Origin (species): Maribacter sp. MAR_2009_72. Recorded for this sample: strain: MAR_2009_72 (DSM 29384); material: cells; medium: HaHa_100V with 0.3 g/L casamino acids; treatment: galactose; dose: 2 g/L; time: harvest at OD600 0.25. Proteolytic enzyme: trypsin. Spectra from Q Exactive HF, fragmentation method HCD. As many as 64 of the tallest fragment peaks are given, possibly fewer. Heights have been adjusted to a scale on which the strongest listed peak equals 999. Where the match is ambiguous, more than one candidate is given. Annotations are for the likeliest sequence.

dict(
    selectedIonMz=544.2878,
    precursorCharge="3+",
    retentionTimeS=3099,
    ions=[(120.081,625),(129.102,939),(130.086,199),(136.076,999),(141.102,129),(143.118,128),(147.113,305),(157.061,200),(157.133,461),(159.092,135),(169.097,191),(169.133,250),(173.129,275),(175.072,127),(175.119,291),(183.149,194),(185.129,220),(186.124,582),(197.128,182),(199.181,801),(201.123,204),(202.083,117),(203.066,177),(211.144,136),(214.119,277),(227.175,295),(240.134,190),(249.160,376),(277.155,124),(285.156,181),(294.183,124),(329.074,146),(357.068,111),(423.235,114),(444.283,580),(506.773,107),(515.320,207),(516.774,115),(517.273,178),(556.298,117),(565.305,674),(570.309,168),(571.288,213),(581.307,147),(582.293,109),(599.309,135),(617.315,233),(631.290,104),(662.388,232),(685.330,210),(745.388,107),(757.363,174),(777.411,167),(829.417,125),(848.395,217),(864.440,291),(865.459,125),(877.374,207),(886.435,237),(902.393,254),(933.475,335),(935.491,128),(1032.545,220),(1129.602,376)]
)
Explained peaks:
mz,ion
129.102,y1-H2O
120.081,imm F
186.124,a2
444.283,y4
249.160,y5-H2O²⁺
147.113,y1
864.440,y8
214.119,b2
617.315,y12²⁺
662.388,y6
1032.545,y10
515.320,y5
130.086,y1-NH3
285.156,b3
777.411,y7
581.307,b6-H2O
599.309,b6
935.491,y9
516.774,y10²⁺
582.293,b6-NH3
Putative IDs:
  NVAINSPASDFAPSLK - 0.99
Modified residues: none
Calculated mass: 1629.8362 Da
Bonds covered: 11 of 15
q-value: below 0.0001
Observed mass: 1629.842 Da
Order taken from the database: N1-V2, N5-S6, P13-L15